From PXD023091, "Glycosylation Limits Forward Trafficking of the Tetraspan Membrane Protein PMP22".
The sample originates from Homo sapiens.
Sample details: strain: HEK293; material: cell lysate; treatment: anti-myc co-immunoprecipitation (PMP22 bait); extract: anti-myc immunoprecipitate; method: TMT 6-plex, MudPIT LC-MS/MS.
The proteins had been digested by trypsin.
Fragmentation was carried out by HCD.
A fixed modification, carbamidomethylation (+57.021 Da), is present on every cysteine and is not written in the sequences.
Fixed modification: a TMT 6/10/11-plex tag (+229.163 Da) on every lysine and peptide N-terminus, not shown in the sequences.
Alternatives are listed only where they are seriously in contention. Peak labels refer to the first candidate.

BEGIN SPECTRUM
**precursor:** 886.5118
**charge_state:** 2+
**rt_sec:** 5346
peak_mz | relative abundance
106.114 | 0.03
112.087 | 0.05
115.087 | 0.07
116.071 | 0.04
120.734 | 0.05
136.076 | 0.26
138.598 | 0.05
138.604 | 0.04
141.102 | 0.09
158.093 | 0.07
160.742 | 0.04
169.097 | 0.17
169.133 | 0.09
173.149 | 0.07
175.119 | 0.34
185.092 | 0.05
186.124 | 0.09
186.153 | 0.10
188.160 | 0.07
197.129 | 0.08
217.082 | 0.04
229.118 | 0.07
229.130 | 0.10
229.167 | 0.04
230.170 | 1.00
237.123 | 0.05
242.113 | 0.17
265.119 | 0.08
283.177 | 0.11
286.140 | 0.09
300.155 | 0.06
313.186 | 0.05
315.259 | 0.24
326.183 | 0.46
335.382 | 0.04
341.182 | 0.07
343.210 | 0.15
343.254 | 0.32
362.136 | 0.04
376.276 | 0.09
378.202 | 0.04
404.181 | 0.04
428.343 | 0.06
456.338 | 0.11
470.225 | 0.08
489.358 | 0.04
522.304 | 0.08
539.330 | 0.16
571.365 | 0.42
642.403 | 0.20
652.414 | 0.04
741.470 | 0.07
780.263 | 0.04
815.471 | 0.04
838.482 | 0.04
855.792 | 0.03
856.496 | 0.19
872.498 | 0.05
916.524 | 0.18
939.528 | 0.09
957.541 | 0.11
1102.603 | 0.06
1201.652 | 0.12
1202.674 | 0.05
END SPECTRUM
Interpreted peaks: R-NH3 immonium = 112.087 | Y immonium = 136.076 | int PA-CO = 141.102 | y1-NH3 = 158.093 | int PA = 169.097 | int PV-CO = 169.133 | y1 = 175.119 | int PV = 197.129 | int DT = 217.082 | int LD = 229.118 | y2-NH3 = 229.130 | tag ion = 230.170 | int TY-CO = 237.123 | int TY = 265.119 | int DAV = 286.140 | int LDA = 300.155 | a1 = 315.259 | y3-NH3 = 326.183 | y3 = 343.210 | b1 = 343.254 | int TYI = 378.202 | a2 = 428.343 | b2 = 456.338 | y5-NH3 = 522.304 | y5 = 539.330 | b3 = 571.365 | b4 = 642.403 | y6 = 652.414 | b5 = 741.470 | y7 = 815.471 | b6-H2O = 838.482 | b6 = 856.496 | y8 = 916.524 | b7-H2O = 939.528 | b7 = 957.541 | b8-H2O = 1102.603 | y11 = 1201.652
Sequence: LLDAVDTYIPVPAR, 99%
Mods: only the fixed ones
Calculated monoisotopic mass: 1771.0083 Da
Bond coverage: 11 of 13
Protein match: Elongation factor Tu, mitochondrial (TUFM, P49411)
Organism: Homo sapiens
Neutral mass: 1771.009 Da
Stretches of unproven order: P10-V11, P12-A13